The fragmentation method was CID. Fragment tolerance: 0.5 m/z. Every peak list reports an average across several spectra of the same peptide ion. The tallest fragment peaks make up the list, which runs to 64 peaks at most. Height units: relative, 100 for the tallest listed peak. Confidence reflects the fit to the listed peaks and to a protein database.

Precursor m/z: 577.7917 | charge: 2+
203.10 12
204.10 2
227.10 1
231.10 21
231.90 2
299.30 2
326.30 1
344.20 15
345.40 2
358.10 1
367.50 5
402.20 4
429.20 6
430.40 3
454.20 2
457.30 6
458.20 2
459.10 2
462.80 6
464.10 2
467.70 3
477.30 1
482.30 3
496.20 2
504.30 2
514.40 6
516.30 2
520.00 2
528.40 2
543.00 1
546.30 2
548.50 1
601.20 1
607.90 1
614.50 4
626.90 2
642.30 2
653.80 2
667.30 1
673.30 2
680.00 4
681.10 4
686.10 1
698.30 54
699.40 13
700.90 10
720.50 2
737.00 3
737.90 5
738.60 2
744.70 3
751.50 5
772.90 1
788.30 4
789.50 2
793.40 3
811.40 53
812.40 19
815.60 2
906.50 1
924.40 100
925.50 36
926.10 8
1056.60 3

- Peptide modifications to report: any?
  The answer is no.

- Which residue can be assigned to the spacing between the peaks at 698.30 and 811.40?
  The gap amounts to 113.10; the matching residue is leucine or isoleucine (L/I) at residue mass 113.08.

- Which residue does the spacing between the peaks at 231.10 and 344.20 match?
  Delta = 113.10; match: leucine or isoleucine (L/I) (residue mass 113.08).

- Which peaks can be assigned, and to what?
  204.10 is y2 +GK, 482.30 is y4 +DY, 698.30 is y6 +DT, 811.40 is y7 +I, 924.40 is y8 +L, 462.80 is y8(2+), 528.40 is y9(2+) +M, 231.10 is b2 +VM, 344.20 is b3 +L, 457.30 is b4 +I, 788.30 is b7 +DTD, 793.40 is y7-H2O, 203.10 is a2, 429.20 is a4, 458.20 is b4 13C, 699.40 is y6 13C, 812.40 is y7 13C, 925.50 is y8 13C

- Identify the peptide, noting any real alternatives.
  * VMLIDTDYGK	high, 99%